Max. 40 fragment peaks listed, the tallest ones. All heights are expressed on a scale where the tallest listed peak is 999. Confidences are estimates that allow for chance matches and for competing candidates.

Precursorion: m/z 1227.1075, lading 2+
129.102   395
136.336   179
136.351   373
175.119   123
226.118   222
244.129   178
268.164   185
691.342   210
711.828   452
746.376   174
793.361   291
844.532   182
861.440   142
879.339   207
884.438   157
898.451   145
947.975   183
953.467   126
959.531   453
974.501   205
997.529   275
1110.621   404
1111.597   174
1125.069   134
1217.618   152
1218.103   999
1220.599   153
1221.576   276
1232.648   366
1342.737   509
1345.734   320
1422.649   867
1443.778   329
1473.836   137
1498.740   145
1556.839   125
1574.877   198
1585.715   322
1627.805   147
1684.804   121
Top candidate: FGSEDVEDTKLSADDLKELVSR
How sure: 90%
Chemical formula: C104H169N27O41; Theoretical neutral mass: 2452.1969 Da; Precursor mass error: +1.4 ppm; Explained intensity: 27%; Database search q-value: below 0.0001; From protein: Pyruvate, phosphate dikinase (Amuc_1974, B2UNS1); Residues: 186-207; Organism: Akkermansia muciniphila; Measured neutral mass: 2452.200 Da
Marked peaks:
| m/z | ion |
|---|---|
| 175.119 | y1 |
| 844.532 | y7 |
| 879.339 | b8 |
| 1125.069 | y20++ |
| 1218.103 | parent-H2O++ |
| 1221.576 | b11 |
| 1232.648 | y11 |
| 1345.734 | y12 |
| 1473.836 | y13 |
| 1574.877 | y14 |

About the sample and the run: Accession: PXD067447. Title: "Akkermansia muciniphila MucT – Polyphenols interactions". The specimen is from Akkermansia muciniphila ATCC BAA-835. Experimental condition: strain: MucT (ATCC BAA-835); material: cells; medium: basal medium; treatment: vehicle control; time: 21 h. Digestion protease: trypsin. Run on Orbitrap Exploris 480, fragmented with HCD.